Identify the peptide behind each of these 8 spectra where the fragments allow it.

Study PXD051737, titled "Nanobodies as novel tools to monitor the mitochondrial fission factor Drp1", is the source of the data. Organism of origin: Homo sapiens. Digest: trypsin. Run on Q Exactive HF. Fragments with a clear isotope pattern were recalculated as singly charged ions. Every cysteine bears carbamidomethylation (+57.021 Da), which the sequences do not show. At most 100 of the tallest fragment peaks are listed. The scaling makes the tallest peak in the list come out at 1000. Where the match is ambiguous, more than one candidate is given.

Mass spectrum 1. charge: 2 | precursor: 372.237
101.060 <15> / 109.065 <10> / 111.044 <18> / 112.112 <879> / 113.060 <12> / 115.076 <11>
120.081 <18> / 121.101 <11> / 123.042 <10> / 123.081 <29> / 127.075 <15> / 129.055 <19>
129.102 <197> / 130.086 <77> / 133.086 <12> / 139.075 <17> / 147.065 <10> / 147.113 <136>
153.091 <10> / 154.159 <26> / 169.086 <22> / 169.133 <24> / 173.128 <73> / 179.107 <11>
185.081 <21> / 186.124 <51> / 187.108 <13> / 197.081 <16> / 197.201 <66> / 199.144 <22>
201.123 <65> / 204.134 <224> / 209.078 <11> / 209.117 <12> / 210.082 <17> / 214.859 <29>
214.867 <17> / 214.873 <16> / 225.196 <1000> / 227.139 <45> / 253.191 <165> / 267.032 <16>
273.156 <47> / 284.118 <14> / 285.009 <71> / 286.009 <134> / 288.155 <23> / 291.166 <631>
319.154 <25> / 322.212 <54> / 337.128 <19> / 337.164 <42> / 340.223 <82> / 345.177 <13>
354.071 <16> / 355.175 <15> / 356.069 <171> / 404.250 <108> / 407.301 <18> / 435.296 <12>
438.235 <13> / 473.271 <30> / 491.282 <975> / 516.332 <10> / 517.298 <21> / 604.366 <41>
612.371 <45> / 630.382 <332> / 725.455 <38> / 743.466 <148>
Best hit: [Delta:H(2)C(2)]-LLSISGK
Match confidence: 0.35
Other candidates: [Delta:H(2)C(2)]-LLSLSGK (confidence 0.35); another sequence or form (confidence 0.30)
Peak labels for the leading candidate: y1 = 147.113, y2 = 204.134, y3 = 291.166, y4 = 404.250, y5 = 491.282, y6 = 604.366, b2 = 253.191, b3 = 340.223, y1-H2O = 129.102, y1-NH3 = 130.086, y2-H2O = 186.124, y2-NH3 = 187.108, y3-H2O = 273.156, y5-H2O = 473.271, b3-H2O = 322.212, b4-H2O = 435.296, a1 = 112.112, a2 = 225.196, parent = 743.466, internal-LS-CO = 173.128, internal-LS = 201.123, internal-SIS = 288.155, internal-SISG = 345.177

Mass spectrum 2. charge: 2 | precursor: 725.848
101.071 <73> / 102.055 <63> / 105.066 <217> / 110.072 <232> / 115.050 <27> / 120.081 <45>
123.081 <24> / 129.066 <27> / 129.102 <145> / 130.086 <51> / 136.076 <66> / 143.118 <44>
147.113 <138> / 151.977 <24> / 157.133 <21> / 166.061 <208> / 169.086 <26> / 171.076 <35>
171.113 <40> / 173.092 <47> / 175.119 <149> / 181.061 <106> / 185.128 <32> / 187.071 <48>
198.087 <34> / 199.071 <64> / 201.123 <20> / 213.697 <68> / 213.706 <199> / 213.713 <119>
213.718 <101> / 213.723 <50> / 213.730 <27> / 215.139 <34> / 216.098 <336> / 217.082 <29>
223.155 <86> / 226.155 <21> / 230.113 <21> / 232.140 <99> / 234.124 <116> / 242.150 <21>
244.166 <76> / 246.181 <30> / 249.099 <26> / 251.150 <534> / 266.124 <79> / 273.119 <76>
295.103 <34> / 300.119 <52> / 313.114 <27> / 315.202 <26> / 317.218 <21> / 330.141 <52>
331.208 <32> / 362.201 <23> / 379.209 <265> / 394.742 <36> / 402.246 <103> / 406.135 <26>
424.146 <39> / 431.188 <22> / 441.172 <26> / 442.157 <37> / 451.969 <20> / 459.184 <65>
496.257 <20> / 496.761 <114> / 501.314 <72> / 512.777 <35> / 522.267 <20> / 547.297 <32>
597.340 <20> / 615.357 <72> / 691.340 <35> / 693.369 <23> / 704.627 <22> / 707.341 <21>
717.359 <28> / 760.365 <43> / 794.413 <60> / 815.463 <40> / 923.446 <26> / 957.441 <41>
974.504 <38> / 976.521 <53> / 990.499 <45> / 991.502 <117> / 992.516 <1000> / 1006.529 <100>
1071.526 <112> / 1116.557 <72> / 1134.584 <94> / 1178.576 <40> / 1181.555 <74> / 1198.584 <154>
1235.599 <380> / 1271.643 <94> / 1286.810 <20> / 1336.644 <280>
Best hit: SQGGEP[Oxidation]TYNVAVGR
Match confidence: 0.40
Other candidates: another sequence or form (confidence 0.60)
Peak labels: y1 = 175.119, y2 = 232.140, y3 = 331.208, y4 = 402.246, y5 = 501.314, y6 = 615.357, y9 = 992.516, y9^2+ = 496.761, y11 = 1178.576, y12 = 1235.599, b2 = 216.098, b3 = 273.119, b4 = 330.141, b5 = 459.184, y9-H2O = 974.504, b2-H2O = 198.087, b2-NH3 = 199.071, b4-NH3 = 313.114, b5-H2O = 441.172, b5-NH3 = 442.157, a5 = 431.188, internal-GEP[Oxidation] = 300.119, imm(Q) = 101.071, imm(E) = 102.055, imm(Y) = 136.076

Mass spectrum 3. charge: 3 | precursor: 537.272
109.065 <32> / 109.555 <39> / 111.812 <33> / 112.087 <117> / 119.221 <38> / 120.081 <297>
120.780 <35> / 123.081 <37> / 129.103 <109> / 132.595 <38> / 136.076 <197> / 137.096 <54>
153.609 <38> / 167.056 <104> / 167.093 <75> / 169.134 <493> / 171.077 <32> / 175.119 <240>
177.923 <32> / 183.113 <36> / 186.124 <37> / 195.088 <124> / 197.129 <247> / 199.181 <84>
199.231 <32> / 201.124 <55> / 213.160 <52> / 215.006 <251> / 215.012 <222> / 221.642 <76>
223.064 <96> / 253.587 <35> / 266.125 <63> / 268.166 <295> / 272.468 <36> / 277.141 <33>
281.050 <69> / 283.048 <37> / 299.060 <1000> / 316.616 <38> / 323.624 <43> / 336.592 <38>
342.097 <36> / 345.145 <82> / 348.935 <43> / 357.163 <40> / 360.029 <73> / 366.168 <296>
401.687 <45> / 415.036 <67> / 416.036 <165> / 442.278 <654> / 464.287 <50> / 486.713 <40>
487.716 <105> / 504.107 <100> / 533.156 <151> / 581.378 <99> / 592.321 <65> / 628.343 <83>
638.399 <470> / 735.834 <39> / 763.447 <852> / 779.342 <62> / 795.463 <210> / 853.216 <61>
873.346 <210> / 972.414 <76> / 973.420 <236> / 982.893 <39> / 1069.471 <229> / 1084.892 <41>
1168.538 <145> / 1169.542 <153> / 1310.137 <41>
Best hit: GHAVNLLDVPVPVAR with an iron(III) ion in place of three protons (+52.911 Da); the site is not settled
Match confidence: 0.90
Peak labels: y1 = 175.119, y4 = 442.278, y4^2+ = 221.642, y6 = 638.399, b2 = 195.088, b3 = 266.125, b6 = 592.321, b8 = 873.346, b9 = 972.414, b9^2+ = 486.713, b10 = 1069.471, b11 = 1168.538, a2 = 167.093, internal-PVA = 268.166, internal-PVPVA = 464.287, imm(R-NH3) = 112.087, b11 13C = 1169.542

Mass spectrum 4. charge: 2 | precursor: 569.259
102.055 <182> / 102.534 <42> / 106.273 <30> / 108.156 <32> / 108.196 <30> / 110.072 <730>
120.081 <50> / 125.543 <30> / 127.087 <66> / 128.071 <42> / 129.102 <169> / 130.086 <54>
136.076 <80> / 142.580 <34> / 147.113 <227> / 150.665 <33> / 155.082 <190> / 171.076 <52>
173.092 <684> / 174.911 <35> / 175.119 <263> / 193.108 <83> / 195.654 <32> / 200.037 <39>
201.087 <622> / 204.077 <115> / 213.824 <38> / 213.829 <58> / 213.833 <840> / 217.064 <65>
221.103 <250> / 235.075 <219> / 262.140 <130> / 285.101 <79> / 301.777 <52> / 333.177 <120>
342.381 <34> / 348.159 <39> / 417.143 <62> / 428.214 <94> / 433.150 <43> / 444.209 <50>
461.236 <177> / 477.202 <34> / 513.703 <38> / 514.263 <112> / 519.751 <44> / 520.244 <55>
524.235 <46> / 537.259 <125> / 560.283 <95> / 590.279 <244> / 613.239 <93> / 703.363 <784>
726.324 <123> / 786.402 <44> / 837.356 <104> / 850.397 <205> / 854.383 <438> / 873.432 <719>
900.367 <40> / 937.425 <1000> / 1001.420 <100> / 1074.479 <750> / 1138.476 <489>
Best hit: AESM[Oxidation]LQ[Deamidated]QADK
Match confidence: 0.98
Modifications: oxidation on M4 and deamidation on Q6; Matched intensity: 47%
Peak labels: y1 = 147.113, y2 = 262.140, y3 = 333.177, y4 = 461.236, y5 = 590.279, y6 = 703.363, y7 = 850.397, y8 = 937.425, b2 = 201.087, y1-H2O = 129.102, y1-NH3 = 130.086, y4-NH3 = 444.209, y7-CH4SO = 786.402, y8-CH4SO = 873.432, b4-H2O = 417.143, a2 = 173.092, parent-CH4SO^2+ = 537.259, internal-SM[Oxidation]L = 348.159, internal-ESM[Oxidation]L = 477.202, imm(E) = 102.055

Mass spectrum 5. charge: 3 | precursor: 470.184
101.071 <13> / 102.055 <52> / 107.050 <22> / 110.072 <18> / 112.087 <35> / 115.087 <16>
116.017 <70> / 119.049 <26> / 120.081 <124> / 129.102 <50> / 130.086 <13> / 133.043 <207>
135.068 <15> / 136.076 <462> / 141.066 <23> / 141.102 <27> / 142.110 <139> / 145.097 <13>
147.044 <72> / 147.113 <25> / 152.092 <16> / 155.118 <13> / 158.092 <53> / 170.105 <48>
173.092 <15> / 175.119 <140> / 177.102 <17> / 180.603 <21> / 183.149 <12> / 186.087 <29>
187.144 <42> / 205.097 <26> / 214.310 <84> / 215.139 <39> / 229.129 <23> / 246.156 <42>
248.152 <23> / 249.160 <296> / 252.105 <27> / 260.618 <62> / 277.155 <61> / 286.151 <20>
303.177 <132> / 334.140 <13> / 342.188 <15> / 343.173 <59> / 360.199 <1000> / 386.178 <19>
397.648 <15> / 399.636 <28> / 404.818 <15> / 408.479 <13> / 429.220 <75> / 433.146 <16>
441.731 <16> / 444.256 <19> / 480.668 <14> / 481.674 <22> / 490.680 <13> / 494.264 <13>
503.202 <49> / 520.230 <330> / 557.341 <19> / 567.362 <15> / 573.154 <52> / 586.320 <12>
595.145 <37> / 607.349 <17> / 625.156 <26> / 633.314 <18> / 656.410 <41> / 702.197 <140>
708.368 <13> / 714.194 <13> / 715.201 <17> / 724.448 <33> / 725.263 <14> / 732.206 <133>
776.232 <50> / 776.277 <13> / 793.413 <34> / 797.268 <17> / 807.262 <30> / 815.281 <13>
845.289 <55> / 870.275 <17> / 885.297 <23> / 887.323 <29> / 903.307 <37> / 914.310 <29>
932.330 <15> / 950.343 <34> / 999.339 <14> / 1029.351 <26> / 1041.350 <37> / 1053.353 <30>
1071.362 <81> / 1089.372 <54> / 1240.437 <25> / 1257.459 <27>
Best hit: YIETSELCGGAR with an iron(III) ion in place of three protons (+52.911 Da); the site is not settled
Match confidence: 0.90
Peak labels: y1 = 175.119, y2 = 246.156, y3 = 303.177, y3^2+ = 152.092, y4 = 360.199, y4^2+ = 180.603, y5 = 520.230, y5^2+ = 260.618, y6 = 633.314, b2 = 277.155, b6 = 776.232, y1-NH3 = 158.092, y2-NH3 = 229.129, y3-NH3 = 286.151, y4-H2O = 342.188, y4-NH3 = 343.173, y5-NH3 = 503.202, y5-NH3^2+ = 252.105, a2 = 249.160, internal-GGA = 186.087, imm(E) = 102.055, imm(R-NH3) = 112.087, imm(C(cam)) = 133.043, imm(Y) = 136.076

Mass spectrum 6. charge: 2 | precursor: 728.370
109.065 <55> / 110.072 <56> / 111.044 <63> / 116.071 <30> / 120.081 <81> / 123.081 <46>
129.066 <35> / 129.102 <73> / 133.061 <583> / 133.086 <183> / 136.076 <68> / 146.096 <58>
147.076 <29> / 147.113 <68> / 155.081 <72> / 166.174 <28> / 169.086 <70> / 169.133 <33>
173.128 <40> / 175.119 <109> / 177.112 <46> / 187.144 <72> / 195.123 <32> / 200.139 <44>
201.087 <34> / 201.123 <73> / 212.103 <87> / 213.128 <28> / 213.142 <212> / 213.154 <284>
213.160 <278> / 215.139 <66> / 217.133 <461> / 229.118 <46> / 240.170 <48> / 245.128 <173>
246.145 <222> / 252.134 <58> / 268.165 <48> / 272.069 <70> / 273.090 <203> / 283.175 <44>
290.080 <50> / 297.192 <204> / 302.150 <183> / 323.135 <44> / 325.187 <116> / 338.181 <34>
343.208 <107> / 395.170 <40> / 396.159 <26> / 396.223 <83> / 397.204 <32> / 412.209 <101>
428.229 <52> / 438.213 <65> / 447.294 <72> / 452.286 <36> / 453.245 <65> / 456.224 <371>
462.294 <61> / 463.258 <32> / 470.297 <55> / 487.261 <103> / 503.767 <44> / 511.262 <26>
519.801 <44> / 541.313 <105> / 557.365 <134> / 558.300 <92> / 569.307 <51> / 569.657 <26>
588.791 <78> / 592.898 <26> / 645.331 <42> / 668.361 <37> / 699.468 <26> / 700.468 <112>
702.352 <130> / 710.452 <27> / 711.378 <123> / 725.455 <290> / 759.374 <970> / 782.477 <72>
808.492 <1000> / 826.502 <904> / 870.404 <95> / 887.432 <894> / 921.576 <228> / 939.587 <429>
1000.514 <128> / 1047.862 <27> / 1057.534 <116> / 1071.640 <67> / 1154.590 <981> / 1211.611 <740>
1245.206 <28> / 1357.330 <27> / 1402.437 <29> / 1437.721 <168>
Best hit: [Delta:H(2)C(2)]-AFGPGLQGGSAGSPAR
Match confidence: 0.85
Other candidates: another sequence or form (confidence 0.15)
Modifications: an acetaldehyde adduct on the N-terminus; Matched intensity: 45%
Peak labels: y1 = 175.119, y3 = 343.208, y5 = 487.261, y6 = 558.300, y7 = 645.331, y8 = 702.352, y9 = 759.374, y10 = 887.432, y11 = 1000.514, y12 = 1057.534, y13 = 1154.590, y14 = 1211.611, b2 = 245.128, b3 = 302.150, b5 = 456.224, b6 = 569.307, y10-NH3 = 870.404, b5-H2O = 438.213, a2 = 217.133, a5 = 428.229, a6 = 541.313, internal-AG = 129.066, internal-GP = 155.081, internal-GPG = 212.103, internal-PGL = 268.165, internal-GPGL = 325.187, internal-PGLQ = 396.223, internal-PGLQG = 453.245, imm(F) = 120.081

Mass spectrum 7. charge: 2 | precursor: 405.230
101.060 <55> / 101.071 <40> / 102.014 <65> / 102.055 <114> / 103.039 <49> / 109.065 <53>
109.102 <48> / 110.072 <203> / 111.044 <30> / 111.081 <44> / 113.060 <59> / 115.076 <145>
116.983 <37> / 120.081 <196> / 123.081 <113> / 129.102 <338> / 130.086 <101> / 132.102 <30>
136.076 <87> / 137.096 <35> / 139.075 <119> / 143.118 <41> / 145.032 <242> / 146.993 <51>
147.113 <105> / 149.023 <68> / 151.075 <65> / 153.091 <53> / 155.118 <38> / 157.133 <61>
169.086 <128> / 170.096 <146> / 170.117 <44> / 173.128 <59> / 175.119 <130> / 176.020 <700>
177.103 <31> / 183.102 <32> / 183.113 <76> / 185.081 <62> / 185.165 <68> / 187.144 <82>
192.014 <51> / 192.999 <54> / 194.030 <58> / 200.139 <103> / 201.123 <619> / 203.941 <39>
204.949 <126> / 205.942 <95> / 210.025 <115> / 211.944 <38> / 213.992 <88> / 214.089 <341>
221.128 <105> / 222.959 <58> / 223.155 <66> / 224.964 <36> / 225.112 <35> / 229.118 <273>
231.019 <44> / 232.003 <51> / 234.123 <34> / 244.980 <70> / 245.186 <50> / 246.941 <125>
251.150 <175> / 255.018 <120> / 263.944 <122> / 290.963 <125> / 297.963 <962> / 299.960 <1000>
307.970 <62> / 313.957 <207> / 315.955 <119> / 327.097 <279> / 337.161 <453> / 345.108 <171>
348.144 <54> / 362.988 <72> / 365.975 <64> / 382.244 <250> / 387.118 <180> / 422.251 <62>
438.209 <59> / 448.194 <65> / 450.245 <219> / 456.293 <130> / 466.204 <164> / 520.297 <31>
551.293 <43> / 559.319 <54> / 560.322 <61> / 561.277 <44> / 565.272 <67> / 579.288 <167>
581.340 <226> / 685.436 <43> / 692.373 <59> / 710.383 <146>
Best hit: VEAQHIL
Match confidence: 0.45
Other candidates: another sequence or form (confidence 0.55)
Peak labels: y1 = 132.102, y2 = 245.186, y3 = 382.244, y5 = 581.340, y6 = 710.383, b2 = 229.118, b5 = 565.272, y6-H2O = 692.373, a2 = 201.123, imm(Q) = 101.071, imm(E) = 102.055, imm(H) = 110.072

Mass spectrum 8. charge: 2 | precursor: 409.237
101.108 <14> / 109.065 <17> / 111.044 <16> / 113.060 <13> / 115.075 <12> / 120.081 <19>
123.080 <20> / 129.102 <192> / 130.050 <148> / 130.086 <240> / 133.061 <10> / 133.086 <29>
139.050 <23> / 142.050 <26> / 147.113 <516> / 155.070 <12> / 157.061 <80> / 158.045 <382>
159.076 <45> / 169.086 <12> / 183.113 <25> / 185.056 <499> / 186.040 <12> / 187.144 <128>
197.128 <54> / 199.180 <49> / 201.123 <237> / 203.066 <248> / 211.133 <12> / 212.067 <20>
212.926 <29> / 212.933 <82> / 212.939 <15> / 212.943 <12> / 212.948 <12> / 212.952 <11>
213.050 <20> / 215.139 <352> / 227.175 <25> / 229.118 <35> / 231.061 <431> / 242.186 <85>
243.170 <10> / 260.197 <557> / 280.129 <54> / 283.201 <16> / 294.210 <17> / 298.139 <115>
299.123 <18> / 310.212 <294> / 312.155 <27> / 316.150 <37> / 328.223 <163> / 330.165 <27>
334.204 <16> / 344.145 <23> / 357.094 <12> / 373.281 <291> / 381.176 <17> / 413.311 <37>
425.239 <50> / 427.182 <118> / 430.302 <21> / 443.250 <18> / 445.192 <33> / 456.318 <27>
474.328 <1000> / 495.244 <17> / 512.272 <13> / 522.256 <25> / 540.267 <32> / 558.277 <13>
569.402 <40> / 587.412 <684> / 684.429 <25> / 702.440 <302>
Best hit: N[Deamidated]DITLLK
Match confidence: 0.99
Modifications: deamidation on N1; Matched intensity: 76%
Peak labels: y1 = 147.113, y2 = 260.197, y3 = 373.281, y4 = 474.328, y5 = 587.412, y5^2+ = 294.210, y6 = 702.440, b2 = 231.061, b3 = 344.145, b4 = 445.192, b5 = 558.277, y1-H2O = 129.102, y1-NH3 = 130.086, y2-H2O = 242.186, y2-NH3 = 243.170, y4-H2O = 456.318, y5-H2O = 569.402, y6-H2O = 684.429, b2-H2O = 213.050, b4-H2O = 427.182, b5-H2O = 540.267, a2 = 203.066, a3 = 316.150, internal-IT-CO = 187.144, internal-IT-H2O = 197.128, internal-LL-CO = 199.180, internal-DI-CO = 201.123, internal-IT = 215.139, internal-LL = 227.175, internal-DI = 229.118, internal-ITL-H2O = 310.212, internal-DIT-H2O = 312.155, internal-ITL = 328.223, internal-DIT = 330.165, internal-DITL = 443.250, imm(K) = 101.108